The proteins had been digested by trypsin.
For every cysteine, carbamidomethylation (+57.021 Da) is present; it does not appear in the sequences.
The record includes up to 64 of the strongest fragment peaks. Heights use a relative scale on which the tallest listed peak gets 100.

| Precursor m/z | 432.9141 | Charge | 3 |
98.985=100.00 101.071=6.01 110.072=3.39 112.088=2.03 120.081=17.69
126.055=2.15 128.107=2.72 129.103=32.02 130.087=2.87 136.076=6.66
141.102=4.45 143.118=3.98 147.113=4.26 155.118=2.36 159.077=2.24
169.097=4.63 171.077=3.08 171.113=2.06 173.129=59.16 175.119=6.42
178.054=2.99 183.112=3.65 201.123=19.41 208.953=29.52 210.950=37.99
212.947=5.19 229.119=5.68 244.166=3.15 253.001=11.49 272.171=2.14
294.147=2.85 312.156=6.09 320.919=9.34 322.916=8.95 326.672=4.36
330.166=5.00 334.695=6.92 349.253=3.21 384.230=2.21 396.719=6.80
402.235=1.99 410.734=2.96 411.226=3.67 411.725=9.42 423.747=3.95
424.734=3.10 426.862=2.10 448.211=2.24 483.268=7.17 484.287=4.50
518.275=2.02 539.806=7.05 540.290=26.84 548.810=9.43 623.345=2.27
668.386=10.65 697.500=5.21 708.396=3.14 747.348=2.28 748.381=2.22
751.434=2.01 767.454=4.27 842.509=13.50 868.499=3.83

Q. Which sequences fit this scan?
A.
* TVEVTVKGPGPGR (confidence 99%)

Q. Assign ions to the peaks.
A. imm(R-NH3) 112.088, a2 173.129, y1 175.119, b2-H2O 183.112, b2 201.123, b3-H2O 312.156, b3 330.166, y7(2+) 334.695, y8(2+) 384.230, b4-H2O 411.226, y5 483.268, y10(2+) 484.287, y11-H2O(2+) 539.806, y6 540.290, y11(2+) 548.810, y7 668.386, y8 767.454, y9 868.499

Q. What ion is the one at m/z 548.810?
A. For m/z 548.810, the assignment is y11(2+): the last 11 residues (EVTVKGPGPGR), charge 2+.

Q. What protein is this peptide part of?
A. Small ribosomal subunit protein uS11 (rpsK, P66356), residues 81 to 93.

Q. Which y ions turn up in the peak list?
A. y1, y5, y6, y7, y8, y9, y10 and y11.